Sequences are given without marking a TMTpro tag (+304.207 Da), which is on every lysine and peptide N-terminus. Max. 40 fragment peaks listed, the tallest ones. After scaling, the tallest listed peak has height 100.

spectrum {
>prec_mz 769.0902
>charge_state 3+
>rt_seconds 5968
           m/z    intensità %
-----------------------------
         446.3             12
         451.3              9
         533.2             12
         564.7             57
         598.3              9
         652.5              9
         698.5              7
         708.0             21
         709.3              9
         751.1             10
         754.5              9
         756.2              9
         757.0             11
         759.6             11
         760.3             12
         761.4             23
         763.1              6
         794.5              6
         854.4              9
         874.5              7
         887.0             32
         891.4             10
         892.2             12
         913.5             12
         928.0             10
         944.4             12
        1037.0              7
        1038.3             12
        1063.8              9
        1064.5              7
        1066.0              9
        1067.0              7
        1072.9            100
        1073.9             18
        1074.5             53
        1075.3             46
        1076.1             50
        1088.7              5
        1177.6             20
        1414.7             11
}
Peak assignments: no assignments
ID: no peptide assigned
Neutral mass: 2304.249 Da

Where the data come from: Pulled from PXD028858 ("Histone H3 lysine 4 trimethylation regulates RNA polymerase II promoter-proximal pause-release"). Organism of origin: Mus musculus. The sample: strain: E14 embryonic stem cells, DPY30-mAID; material: cells; extract: immunoprecipitate; mixed conditions: vehicle (DMSO) 0 h and auxin 8 h; anti-RNA polymerase II and IgG control pull-downs. Digestion was done with trypsin. Recorded with CID fragmentation (instrument: Orbitrap Fusion Lumos). The fragment scans are low resolution (about ±0.5 m/z).